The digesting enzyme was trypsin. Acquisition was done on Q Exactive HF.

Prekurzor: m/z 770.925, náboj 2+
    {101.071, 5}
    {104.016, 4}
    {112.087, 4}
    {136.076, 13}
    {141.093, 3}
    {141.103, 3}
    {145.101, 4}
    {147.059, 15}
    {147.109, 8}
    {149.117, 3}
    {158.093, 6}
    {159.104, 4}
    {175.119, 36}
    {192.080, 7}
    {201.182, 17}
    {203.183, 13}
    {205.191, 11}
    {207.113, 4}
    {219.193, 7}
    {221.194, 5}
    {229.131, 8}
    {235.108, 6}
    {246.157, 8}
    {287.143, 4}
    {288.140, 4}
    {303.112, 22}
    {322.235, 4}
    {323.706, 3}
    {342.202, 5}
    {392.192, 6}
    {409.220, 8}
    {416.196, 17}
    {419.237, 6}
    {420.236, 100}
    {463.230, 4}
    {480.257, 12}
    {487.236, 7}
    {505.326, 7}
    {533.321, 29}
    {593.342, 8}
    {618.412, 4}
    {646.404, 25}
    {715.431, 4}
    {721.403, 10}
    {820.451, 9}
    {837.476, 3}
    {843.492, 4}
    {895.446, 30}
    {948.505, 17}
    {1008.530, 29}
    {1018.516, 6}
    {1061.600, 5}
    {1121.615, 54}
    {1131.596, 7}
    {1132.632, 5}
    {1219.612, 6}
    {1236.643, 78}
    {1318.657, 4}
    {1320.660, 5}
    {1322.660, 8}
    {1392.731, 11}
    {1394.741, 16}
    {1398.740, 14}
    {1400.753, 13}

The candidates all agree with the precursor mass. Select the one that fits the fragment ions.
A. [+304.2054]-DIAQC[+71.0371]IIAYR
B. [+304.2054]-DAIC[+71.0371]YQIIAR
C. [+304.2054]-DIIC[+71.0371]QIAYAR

C, peptide [+304.2054]-DIIC[+71.0371]QIAYAR.

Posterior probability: 90%
Annotated peaks:
- 101.071: imm(Q)
- 112.087: imm(R-NH3)
- 136.076: imm(Y)
- 158.093: y1-NH3+
- 175.119: y1+
- 207.113: int AY-CO
- 229.131: y2-NH3+
- 235.108: int AY
- 246.157: y2+
- 288.140: int IC[+71.0371]
- 303.112: int C[+71.0371]Q
- 392.192: y3-NH3+
- 409.220: y3+
- 416.196: int IC[+71.0371]Q
- 420.236: b1+
- 463.230: y4-NH3+
- 480.257: y4+
- 487.236: int C[+71.0371]QIA
- 505.326: a2+
- 533.321: b2+
- 593.342: y5+
- 618.412: a3+
- 646.404: b3+
- 721.403: y6+
- 820.451: b4+
- 895.446: y7+
- 948.505: b5+
- 1008.530: y8+
- 1061.600: b6+
- 1121.615: y9+
- 1132.632: b7+